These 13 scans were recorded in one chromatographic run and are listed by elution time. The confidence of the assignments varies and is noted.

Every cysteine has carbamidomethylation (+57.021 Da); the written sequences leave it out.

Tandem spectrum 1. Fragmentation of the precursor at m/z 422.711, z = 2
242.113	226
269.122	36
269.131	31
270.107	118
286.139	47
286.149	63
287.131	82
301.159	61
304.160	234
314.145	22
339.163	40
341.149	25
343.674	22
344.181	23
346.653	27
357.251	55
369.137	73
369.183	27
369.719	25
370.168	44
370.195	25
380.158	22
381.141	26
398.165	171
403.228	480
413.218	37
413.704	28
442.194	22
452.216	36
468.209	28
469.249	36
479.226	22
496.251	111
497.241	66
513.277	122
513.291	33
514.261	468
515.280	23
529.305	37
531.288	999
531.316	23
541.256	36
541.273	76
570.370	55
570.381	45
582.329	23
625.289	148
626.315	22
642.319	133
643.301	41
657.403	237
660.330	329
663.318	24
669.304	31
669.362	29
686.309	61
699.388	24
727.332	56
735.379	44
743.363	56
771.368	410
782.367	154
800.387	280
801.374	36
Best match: TT(-h2o)EQVER [75%] / T(-h2o)TEQVER [15%]
The site of the modification is ambiguous.
Protein: Elongation factor P (efp, B8H1A0) | Location: 57-63 | Observed mass: 843.407 Da
Annotation (first sequence): 531.288 [y(4)+], 403.228 [y(3)+], 514.261 [y(4)-NH3+], 660.330 [y(5)+], 304.160 [y(2)+], 642.319 [y(5)-H2O+], 513.277 [y(4)-H2O+], 287.131 [y(2)-NH3+], 286.149 [y(2)-H2O+], 743.363 [y(6)+], 286.139 [a(3)+], 643.301 [y(5)-NH3+], 541.256 [b(5)+], 413.704 [prec-H2O++], 442.194 [b(4)+]

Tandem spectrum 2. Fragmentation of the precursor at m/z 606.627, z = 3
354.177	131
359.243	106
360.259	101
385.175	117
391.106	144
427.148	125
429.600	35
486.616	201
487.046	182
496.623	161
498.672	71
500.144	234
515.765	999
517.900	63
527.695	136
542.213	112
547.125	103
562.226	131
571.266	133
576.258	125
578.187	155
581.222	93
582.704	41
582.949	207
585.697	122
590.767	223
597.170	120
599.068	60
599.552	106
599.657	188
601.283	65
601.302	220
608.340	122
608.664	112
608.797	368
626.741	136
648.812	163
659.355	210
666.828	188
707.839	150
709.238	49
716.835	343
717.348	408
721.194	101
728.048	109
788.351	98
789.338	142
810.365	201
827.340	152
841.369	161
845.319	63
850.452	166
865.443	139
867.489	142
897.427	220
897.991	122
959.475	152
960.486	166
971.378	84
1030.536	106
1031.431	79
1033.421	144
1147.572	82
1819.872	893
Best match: AKGETN(deam)ADAGDKANDAIR [75%]
Observed mass: 1816.859 Da
Annotation: 515.765 [y(10)++], 608.797 [y(12)++], 716.835 [y(14)++], 659.355 [y(6)+], 582.949 [y(17)+++], 960.486 [y(9)+ iso1], 841.369 [b(9)-H2O+], 959.475 [y(9)+], 707.839 [y(14)-H2O++], 571.266 [b(12)-H2O++], 359.243 [y(3)+], 1030.536 [y(10)+], 788.351 [b(8)+], 1031.431 [b(11)+]

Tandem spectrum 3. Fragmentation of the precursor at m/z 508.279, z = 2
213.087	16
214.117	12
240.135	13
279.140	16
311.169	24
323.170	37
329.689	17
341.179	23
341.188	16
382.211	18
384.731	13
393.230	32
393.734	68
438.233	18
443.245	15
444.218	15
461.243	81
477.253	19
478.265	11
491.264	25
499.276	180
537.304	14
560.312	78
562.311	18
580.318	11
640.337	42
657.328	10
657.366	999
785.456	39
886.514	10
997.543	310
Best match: ETKPVNATR [99%]
Elemental formula: C42H74N14O15 | Share of listed intensity explained: 72% | Cleavages seen: 5 of 8 | Protein: Transketolase (CCNA_03735, A0A0H3CFS6) | Location: 343-351 | Observed mass: 1014.543 Da | Residues whose order the peaks leave open: N6-R9
Annotation: 657.366 [y(6)+], 499.276 [prec-H2O++], 461.243 [y(4)+], 560.312 [y(5)+], 640.337 [y(6)-NH3+], 785.456 [y(7)+], 393.230 [y(7)++], 311.169 [PVN internal], 341.179 [b(3)-H2O+], 438.233 [b(4)-H2O+], 213.087 [b(2)-H2O+], 444.218 [y(4)-NH3+], 537.304 [b(5)-H2O+], 214.117 [VN internal], 886.514 [y(8)+]

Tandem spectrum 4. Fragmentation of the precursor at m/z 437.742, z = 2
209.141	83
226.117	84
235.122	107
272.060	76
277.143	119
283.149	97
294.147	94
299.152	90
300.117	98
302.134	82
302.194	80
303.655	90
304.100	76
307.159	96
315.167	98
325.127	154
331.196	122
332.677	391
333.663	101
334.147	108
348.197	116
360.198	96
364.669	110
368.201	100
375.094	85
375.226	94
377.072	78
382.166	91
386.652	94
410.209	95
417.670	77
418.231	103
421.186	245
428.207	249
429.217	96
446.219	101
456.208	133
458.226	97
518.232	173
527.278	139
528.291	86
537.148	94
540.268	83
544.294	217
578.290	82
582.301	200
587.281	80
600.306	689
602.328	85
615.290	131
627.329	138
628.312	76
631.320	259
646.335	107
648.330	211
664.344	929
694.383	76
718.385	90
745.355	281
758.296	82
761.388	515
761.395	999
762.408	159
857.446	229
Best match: IPHVD(-h2o)SPK [90%]
Elemental formula: C40H63N11O11 | Share of listed intensity explained: 39% | Cleavages seen: 6 of 7 | Protein: Glutamine synthetase (glnA, A0A0H3C9D7) | Location: 346-353 | Observed mass: 873.469 Da | Residues whose order the peaks leave open: P7-K8
Annotation: 761.395 [y(7)+], 664.344 [y(6)+], 332.677 [y(6)++], 631.320 [b(6)+], 428.207 [y(4)+], 421.186 [HVD(-h2o)S internal], 544.294 [b(5)+], 527.278 [y(5)+], 615.290 [PHVD(-h2o)SP internal], 331.196 [y(3)+], 348.197 [b(3)+], 646.335 [y(6)-H2O+], 307.159 [b(6)-H2O++], 410.209 [y(4)-H2O+]

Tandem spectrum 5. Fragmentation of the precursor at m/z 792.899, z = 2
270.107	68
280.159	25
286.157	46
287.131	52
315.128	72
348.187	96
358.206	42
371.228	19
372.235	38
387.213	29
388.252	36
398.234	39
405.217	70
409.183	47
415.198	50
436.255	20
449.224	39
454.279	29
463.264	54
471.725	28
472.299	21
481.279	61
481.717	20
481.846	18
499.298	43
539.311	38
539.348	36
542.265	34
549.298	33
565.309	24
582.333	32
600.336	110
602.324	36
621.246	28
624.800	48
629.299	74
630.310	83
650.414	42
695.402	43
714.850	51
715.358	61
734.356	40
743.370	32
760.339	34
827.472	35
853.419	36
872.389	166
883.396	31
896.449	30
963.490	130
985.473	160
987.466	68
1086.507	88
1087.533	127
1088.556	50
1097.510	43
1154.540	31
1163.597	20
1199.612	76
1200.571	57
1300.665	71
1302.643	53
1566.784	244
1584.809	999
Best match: VGQTLTINQ(deam)SHGGSGK [90%] / VGQTLTIN(deam)QSHGGSGK [10%]
The site of the modification is ambiguous.
Elemental formula: C65H109N21O25 | Share of listed intensity explained: 52% | Cleavages seen: 12 of 15 | Protein: ABC-type sulfate transport system, periplasmic component (CCNA_00288, A0A0H3C475) | Location: 70-85 | Observed mass: 1583.783 Da | Residues whose order the peaks leave open: G13-K16
Annotation (first sequence): 1584.809 [prec+], 872.389 [y(9)+], 985.473 [y(10)+], 600.336 [b(6)+], 348.187 [y(4)+], 1086.507 [y(11)+], 1199.612 [y(12)+], 629.299 [y(7)+], 1300.665 [y(13)+], 405.217 [y(5)+], 715.358 [y(14)++ iso1], 481.279 [b(5)-H2O+], 714.850 [y(14)++], 695.402 [b(7)-H2O+], 734.356 [y(15)-H2O++], 827.472 [b(8)+], 542.265 [y(6)+], 582.333 [b(6)-H2O+], 743.370 [y(15)++]

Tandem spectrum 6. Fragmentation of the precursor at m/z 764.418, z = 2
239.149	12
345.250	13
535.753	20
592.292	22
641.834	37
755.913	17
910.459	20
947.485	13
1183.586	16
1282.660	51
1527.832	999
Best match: VRPVENTNCLVVK [90%]
Elemental formula: C65H114N20O20S | Share of listed intensity explained: 100% | Cleavages seen: 5 of 12 | Protein: Lipoprotein (CCNA_03313, A0A0H3CC11) | Location: 50-62 | Observed mass: 1526.821 Da | Residues whose order the peaks leave open: V1-E5, N6-N8, V12-K13
Annotation: 1527.832 [prec+], 1282.660 [b(11)+], 641.834 [b(11)++], 592.292 [b(10)++], 910.459 [b(8)+], 535.753 [b(9)++], 755.913 [prec-NH3++], 1183.586 [b(10)+], 947.485 [y(8)+], 345.250 [y(3)+], 239.149 [b(2)-NH3+]

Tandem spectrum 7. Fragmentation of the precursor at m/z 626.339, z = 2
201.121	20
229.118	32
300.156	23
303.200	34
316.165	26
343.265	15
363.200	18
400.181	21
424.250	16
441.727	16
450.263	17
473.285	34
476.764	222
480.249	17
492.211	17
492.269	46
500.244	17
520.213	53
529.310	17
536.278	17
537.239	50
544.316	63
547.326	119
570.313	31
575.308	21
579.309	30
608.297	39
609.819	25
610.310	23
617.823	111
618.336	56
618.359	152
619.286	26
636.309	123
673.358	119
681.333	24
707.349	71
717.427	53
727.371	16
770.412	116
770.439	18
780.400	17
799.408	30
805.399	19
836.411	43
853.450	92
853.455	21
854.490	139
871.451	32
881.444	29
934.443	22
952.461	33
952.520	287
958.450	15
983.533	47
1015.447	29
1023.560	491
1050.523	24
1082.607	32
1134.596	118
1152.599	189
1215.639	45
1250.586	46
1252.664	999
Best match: VEAVT(-h2o)PEAGGALR [85%]
Elemental formula: C54H90N16O18 | Share of listed intensity explained: 42% | Cleavages seen: 9 of 12 | Protein: Riboflavin synthase (CCNA_00930, A0A0H3C6P4) | Location: 12-24 | Observed mass: 1250.663 Da | Residues whose order the peaks leave open: G10-R13
Annotation: 1023.560 [y(11)+], 952.520 [y(10)+], 476.764 [y(10)++], 1152.599 [y(12)+], 673.358 [y(7)+], 1134.596 [y(12)-H2O+], 770.412 [y(8)+], 617.823 [prec-NH3++], 853.450 [y(9)+], 544.316 [y(6)+], 836.411 [b(9)+], 473.285 [y(5)+], 229.118 [b(2)+], 579.309 [b(6)+], 300.156 [b(3)+], 201.121 [a(2)+]

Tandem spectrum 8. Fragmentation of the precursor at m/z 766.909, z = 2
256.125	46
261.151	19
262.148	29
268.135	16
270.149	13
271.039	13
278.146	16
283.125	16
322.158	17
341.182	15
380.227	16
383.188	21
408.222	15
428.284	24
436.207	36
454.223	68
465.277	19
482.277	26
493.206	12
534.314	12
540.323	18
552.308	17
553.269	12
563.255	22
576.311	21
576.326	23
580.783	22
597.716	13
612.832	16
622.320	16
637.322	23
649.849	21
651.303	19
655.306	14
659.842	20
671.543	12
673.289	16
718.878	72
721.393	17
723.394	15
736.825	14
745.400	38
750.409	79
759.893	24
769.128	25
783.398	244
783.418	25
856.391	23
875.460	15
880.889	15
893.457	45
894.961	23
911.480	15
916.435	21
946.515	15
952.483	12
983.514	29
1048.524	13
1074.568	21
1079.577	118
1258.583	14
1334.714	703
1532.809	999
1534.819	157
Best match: PTPSAPAKPPEAQGGK [50%]
Observed mass: 1531.803 Da
Annotation: 1334.714 [y(14)+], 783.398 [y(8)+], 1079.577 [y(11)+], 750.409 [b(8)+], 454.223 [b(5)+], 256.125 [PSA internal], 383.188 [b(4)+], 261.151 [y(3)+], 552.308 [PSAPAK internal], 278.146 [b(3)-H2O+], 622.320 [b(7)+], 911.480 [y(9)+]

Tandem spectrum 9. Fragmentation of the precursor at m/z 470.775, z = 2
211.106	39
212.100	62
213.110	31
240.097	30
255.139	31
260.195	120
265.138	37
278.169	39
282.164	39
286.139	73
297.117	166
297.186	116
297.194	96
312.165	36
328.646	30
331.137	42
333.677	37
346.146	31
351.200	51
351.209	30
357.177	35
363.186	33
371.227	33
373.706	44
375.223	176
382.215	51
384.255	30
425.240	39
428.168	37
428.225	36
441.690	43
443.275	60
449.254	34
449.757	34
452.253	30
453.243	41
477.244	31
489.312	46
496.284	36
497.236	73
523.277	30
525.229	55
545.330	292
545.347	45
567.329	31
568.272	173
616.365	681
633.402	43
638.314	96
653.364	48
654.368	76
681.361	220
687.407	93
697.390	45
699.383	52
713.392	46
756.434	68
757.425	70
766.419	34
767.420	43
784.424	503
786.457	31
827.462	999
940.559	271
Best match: LAS(-h2o)AAGLDLK [90%]
Elemental formula: C42H73N11O13 | Share of listed intensity explained: 46% | Cleavages seen: 8 of 9 | Protein: Acetyltransferase component of pyruvate dehydrogenase complex (CCNA_01803, A0A0H3C893) | Location: 133-142 | Observed mass: 939.535 Da | Residues whose order the peaks leave open: L9-K10
Annotation: 827.462 [y(9)+], 616.365 [y(6)+], 545.330 [y(5)+], 681.361 [b(8)+], 375.223 [y(3)+], 260.195 [y(2)+], 687.407 [y(7)+], 286.139 [GLD internal], 756.434 [y(8)+], 653.364 [a(8)+], 453.243 [b(6)+], 357.177 [AGLD internal]

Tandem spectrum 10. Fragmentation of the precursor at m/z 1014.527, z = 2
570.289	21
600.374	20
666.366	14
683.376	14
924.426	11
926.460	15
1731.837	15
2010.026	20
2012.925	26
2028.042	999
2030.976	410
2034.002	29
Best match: KN(-nh3)GSTVIAGDGQVSMGPTVVK [35%]
Observed mass: 2027.039 Da
Annotation: 2028.042 [prec+], 570.289 [b(6)+], 600.374 [y(6)+], 926.460 [b(10)+], 683.376 [b(7)+]

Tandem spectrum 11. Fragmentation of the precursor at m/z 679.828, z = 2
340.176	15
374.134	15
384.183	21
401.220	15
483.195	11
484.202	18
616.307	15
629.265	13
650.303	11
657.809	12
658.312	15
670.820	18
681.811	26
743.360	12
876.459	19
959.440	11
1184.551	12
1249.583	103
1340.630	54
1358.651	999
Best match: HT(-h2o)FDFLTNPER [25%] / HTFD(-h2o)FLTNPER [10%]
The site of the modification is ambiguous.
Observed mass: 1357.641 Da
Annotation (first sequence): 1358.651 [prec+], 384.183 [y(3)-NH3+], 876.459 [y(7)+], 670.820 [prec-H2O++], 340.176 [a(3)+], 616.307 [y(5)+], 401.220 [y(3)+], 743.360 [b(6)+], 1184.551 [b(10)+], 483.195 [b(4)+]

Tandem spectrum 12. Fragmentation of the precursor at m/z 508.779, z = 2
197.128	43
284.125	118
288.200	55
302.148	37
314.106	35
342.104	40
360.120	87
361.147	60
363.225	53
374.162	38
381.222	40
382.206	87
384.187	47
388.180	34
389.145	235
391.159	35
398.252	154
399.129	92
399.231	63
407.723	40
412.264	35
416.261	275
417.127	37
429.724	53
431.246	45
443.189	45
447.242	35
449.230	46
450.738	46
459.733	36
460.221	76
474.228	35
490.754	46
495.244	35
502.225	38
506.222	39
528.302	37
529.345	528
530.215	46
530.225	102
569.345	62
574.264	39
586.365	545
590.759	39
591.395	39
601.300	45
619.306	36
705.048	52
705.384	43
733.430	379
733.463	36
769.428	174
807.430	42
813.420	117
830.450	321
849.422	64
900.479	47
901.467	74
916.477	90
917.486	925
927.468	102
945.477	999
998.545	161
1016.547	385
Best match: VSD(-h2o)FGLQLR [90%]
Elemental formula: C46H73N13O13 | Share of listed intensity explained: 54% | Cleavages seen: 7 of 8 | Protein: Small ribosomal subunit protein uS4 (rpsD, B8H053) | Location: 45-53 | Observed mass: 1015.543 Da | Residues whose order the peaks leave open: L8-R9
Annotation: 917.486 [y(8)+], 586.365 [y(5)+], 529.345 [y(4)+], 1016.547 [prec+], 733.430 [y(6)+], 830.450 [y(7)+], 416.261 [y(3)+], 389.145 [SD(-h2o)FG internal], 398.252 [y(3)-H2O+], 284.125 [b(3)+], 813.420 [y(7)-NH3+], 399.231 [y(3)-NH3+], 569.345 [y(5)-NH3+], 288.200 [y(2)+], 450.738 [y(8)-NH3++], 601.300 [b(6)+]

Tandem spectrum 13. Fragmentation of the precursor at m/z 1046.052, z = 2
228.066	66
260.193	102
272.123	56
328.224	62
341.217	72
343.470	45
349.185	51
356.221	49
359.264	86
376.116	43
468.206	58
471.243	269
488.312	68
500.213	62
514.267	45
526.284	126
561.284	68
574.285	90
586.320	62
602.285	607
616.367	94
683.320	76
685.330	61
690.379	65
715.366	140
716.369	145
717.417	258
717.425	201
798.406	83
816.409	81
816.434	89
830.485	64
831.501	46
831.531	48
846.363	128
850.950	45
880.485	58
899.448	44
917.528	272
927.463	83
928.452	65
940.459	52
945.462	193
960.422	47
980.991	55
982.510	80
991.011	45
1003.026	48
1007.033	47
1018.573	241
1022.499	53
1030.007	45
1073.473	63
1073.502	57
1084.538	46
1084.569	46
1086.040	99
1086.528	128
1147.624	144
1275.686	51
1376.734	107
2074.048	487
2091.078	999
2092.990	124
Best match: LIEDMLTEQTSITQQ(deam)VLK [90%] / LIEDMLTEQTSITQ(deam)QVLK [10%]
The site of the modification is ambiguous.
Elemental formula: C90H155N21O33S | Share of listed intensity explained: 55% | Cleavages seen: 14 of 17 | Protein: NAD-specific glutamate dehydrogenase GdhZ (gdhZ, A0A0H3C571) | Location: 1525-1542 | Observed mass: 2090.089 Da | Residues whose order the peaks leave open: L1-E3, L17-K18
Annotation (first sequence): 2091.078 [prec+], 602.285 [b(5)+], 917.528 [y(8)+], 471.243 [b(4)+], 717.417 [y(6)+], 1018.573 [y(9)+], 945.462 [b(8)+], 715.366 [b(6)+], 1376.734 [y(12)+], 260.193 [y(2)+], 616.367 [y(5)+], 574.285 [a(5)+], 359.264 [y(3)+], 798.406 [b(7)-H2O+], 927.463 [b(8)-H2O+], 816.409 [b(7)+], 488.312 [y(4)+], 830.485 [y(7)+], 328.224 [a(3)+], 1073.502 [b(9)+], 980.991 [y(17)-NH3++], 1275.686 [y(11)+], 356.221 [b(3)+], 376.116 [EDM internal]

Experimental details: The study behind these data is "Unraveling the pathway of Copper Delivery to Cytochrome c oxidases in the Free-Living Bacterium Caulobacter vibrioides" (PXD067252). organism=Caulobacter vibrioides NA1000. Sample conditions: strain: NA1000; material: whole cells. The sample was digested using trypsin. The spectra were recorded on timsTOF Pro.